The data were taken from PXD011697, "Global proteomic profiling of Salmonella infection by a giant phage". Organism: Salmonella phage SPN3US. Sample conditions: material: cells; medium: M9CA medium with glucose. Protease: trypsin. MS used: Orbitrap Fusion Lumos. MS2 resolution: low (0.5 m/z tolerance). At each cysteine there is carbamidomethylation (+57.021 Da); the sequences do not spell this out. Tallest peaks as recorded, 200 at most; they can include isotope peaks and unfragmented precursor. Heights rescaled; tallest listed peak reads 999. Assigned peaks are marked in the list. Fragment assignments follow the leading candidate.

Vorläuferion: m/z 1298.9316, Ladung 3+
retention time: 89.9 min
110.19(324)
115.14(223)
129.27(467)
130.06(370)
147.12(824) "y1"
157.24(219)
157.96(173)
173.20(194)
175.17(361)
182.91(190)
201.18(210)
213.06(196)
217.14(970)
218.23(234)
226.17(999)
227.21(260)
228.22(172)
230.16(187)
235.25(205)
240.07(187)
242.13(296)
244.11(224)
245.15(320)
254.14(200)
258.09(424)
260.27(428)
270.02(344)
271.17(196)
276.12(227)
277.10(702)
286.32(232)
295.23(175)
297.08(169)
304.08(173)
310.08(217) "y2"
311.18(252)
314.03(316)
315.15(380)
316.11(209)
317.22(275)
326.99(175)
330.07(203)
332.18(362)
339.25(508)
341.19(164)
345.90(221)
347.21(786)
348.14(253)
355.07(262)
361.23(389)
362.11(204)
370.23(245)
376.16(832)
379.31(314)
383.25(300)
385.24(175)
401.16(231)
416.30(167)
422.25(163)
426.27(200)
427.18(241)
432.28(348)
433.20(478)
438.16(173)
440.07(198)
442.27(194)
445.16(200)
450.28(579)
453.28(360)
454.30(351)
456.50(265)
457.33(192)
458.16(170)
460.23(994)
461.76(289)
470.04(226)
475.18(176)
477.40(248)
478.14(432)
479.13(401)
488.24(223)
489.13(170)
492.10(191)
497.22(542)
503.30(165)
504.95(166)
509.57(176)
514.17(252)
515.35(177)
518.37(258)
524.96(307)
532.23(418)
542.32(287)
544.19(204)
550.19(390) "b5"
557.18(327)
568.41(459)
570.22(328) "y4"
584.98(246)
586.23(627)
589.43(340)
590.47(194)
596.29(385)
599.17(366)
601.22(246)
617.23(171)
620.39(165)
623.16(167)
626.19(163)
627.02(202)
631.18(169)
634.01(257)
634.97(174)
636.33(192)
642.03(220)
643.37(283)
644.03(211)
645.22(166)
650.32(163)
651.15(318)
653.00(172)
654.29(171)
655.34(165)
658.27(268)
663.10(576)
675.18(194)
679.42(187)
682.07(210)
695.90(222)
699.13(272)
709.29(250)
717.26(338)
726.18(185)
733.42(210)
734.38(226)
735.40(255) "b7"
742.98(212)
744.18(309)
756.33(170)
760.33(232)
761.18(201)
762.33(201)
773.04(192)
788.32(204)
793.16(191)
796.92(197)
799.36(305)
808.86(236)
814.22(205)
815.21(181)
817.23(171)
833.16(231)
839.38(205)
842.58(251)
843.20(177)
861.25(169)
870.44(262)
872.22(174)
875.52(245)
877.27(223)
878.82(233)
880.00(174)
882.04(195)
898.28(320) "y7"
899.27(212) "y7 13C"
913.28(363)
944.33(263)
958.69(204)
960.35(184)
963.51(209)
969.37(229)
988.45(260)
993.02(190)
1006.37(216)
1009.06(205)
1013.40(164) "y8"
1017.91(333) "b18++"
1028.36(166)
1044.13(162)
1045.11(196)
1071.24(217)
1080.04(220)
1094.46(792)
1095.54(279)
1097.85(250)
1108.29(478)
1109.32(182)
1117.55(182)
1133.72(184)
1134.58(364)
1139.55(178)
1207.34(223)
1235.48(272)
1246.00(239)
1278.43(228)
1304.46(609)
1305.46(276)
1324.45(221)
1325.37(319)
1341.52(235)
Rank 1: TFSLTQGGYLYCPPGEMMAFSNAQTEDSQLFLYK
How sure: very low, 30%
Not ruled out: none of these (moderate, 70%)
Observed mass: 3893.773 Da